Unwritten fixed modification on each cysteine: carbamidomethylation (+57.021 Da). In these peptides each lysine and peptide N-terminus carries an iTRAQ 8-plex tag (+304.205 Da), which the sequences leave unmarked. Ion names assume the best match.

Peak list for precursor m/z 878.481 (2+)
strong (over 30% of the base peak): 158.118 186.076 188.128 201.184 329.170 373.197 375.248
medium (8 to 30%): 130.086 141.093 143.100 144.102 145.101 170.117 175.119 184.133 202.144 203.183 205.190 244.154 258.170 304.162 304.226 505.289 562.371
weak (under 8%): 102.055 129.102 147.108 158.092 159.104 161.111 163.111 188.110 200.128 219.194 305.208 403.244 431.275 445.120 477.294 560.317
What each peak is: 102.055 = imm. E, 158.092 = y1-NH3, 175.119 = y1, 304.162 = y2, 305.208 = intact tag, 477.294 = a2, 505.289 = b2
Possible peptides:
* AEVGEKTEER [90%]
Chemical formula: C60[13C]14H126N20[15N]2O26
Theoretical neutral mass: 1754.9624 Da
Intensity explained: 11%
Protein: Lamina-associated polypeptide 2, isoform beta (Tmpo, Q62733)
Position in protein: 328-337

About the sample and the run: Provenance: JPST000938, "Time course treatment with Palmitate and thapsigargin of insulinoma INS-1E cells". The sample under study is from Rattus rattus. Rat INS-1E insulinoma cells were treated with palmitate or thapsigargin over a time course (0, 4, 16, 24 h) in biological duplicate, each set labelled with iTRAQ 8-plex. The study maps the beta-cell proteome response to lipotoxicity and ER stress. Recorded for this sample: material: INS-1E insulinoma cells; strain: INS-1E. Proteolysis was carried out with trypsin. Recorded with HCD fragmentation (instrument: LTQ Orbitrap Velos).